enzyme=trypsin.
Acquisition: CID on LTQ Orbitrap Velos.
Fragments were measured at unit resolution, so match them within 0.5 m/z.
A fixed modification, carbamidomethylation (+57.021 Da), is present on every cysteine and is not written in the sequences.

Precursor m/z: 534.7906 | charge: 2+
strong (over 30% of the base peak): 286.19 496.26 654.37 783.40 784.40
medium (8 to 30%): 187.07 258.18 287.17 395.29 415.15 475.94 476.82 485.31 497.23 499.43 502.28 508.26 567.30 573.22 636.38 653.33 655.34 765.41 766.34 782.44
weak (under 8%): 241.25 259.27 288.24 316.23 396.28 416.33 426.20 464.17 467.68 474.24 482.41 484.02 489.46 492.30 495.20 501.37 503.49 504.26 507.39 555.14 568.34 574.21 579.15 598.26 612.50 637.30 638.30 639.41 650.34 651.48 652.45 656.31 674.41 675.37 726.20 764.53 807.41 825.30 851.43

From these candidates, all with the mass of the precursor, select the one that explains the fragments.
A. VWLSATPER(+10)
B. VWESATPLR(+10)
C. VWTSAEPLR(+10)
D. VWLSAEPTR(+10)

Option B: VWESATPLR(+10).

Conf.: 99%
Fragment ions:
* 258.18 = a2
* 286.19 = b2
* 395.29 = y3
* 396.28 = y3 13C
* 415.15 = b3
* 416.33 = b3 13C
* 474.24 = a4
* 485.31 = y8 2+
* 496.26 = y4
* 497.23 = y4 13C
* 502.28 = b4
* 567.30 = y5
* 568.34 = y5 13C
* 573.22 = b5
* 574.21 = b5 13C
* 636.38 = y6-H2O
* 654.37 = y6
* 655.34 = y6 13C
* 674.41 = b6
* 675.37 = b6 13C
* 765.41 = y7-H2O
* 783.40 = y7
* 784.40 = y7 13C